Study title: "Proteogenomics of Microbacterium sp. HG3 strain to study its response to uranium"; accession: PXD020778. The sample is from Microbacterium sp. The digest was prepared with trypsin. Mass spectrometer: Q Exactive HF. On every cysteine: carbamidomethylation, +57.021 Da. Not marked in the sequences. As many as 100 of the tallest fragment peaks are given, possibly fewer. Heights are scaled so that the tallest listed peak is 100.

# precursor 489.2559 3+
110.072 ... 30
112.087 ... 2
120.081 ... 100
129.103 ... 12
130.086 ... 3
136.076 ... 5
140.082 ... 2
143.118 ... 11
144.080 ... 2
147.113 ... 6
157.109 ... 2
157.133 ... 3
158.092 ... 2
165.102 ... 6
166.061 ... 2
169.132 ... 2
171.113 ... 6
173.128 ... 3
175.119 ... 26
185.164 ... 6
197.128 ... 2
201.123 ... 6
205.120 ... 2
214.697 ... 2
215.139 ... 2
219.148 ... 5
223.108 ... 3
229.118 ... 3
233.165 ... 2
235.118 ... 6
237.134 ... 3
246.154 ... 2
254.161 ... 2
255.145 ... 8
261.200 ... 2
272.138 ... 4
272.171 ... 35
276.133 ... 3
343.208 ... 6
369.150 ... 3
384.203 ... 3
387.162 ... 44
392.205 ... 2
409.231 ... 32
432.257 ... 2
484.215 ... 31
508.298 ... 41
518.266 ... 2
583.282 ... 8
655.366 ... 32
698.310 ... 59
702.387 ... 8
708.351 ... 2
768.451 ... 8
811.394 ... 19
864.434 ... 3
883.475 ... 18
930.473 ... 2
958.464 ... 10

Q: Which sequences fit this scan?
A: RDDPVDLFVHPR, 99%

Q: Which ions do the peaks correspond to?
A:
| m/z | ion |
|---|---|
| 110.072 | imm H |
| 112.087 | imm R-NH3 |
| 120.081 | imm F |
| 157.109 | y1-H2O |
| 158.092 | y1-NH3 |
| 175.119 | y1 |
| 197.128 | int(PV) |
| 201.123 | int(DL-CO) |
| 205.120 | y3 2+ |
| 229.118 | int(DL) |
| 235.118 | int(HP) |
| 237.134 | int(VH) |
| 254.161 | y2-H2O |
| 255.145 | y2-NH3 |
| 272.138 | b2 |
| 272.171 | y2 |
| 369.150 | b3-H2O |
| 384.203 | int(FVH) |
| 387.162 | b3 |
| 392.205 | y3-NH3 |
| 409.231 | y3 |
| 484.215 | b4 |
| 508.298 | y4 |
| 583.282 | b5 |
| 655.366 | y5 |
| 698.310 | b6 |
| 768.451 | y6 |
| 811.394 | b7 |
| 883.475 | y7 |
| 930.473 | a8 |
| 958.464 | b8 |

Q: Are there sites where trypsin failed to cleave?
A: 1 in total, after R1.

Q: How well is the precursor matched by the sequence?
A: Computed m/z 489.2564, giving -1.0 ppm error.

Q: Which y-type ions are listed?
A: y1, y2, y3, y4, y5, y6 and y7.